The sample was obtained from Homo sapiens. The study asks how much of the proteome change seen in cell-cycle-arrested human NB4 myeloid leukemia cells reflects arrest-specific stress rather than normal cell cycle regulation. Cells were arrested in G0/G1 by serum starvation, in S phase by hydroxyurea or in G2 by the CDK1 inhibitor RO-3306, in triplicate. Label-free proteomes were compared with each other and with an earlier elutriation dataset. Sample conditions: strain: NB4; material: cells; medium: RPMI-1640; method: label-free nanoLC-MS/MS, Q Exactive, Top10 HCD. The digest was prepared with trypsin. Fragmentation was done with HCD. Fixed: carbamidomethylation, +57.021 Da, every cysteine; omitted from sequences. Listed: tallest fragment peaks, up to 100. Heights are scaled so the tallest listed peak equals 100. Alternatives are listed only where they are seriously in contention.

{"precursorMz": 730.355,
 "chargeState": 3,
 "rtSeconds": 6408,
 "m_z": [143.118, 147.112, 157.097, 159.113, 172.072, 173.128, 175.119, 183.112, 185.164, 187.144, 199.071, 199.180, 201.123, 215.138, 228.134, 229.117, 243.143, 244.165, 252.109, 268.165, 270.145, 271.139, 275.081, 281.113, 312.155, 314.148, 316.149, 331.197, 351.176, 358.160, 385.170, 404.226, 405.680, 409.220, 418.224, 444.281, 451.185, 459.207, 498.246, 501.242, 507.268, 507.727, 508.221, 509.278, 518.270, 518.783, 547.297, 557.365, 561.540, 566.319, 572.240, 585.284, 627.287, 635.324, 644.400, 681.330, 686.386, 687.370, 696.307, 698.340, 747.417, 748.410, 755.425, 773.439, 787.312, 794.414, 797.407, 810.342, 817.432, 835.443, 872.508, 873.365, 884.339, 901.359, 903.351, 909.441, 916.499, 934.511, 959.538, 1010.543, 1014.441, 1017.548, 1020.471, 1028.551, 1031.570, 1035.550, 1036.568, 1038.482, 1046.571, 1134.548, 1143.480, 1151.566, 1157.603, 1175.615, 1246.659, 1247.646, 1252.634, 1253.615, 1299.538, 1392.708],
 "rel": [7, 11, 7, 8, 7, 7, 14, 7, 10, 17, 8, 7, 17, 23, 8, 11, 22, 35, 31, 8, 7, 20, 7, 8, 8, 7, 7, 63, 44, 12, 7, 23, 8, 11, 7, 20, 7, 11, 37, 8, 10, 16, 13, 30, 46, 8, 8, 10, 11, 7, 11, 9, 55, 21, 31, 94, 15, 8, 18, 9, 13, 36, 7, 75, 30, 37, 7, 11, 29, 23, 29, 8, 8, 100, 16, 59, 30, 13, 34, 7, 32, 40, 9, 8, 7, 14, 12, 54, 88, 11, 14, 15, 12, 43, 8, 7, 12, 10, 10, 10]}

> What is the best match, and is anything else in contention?
[Carbamyl]-AHVFECNLESSVESIISPK - 0.99

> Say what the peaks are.
y1 147.11, y3-H2O(2+) 157.10, int. SI-CO 173.13, int. SI-H2O 183.11, int. SI 201.12, int. NL 228.13, int. VE 229.12, y2 244.17, b2 252.11, int. CN 275.08, b5(2+) 314.15, int. SVE 316.15, y3 331.20, b3 351.18, y4 444.28, b7(2+) 451.19, b4 498.25, b8(2+) 507.73, y5 557.37, b5 627.29, y6 644.40, y7-H2O 755.43, y7 773.44, b6 787.31, y8 872.51, a7 873.37, b7-NH3 884.34, b7 901.36, y9 959.54, b8 1014.44, y10 1046.57, b9 1143.48, y11-H2O 1157.60, y11 1175.62, b11-H2O 1299.54

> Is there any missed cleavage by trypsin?
None.

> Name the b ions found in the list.
b2, b3, b4, b5, b6, b7, b8 and b9.

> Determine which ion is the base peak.
The ion b7 gives the peak at m/z 901.359; it corresponds to the first 7 residues (AHVFECN), charge 1+.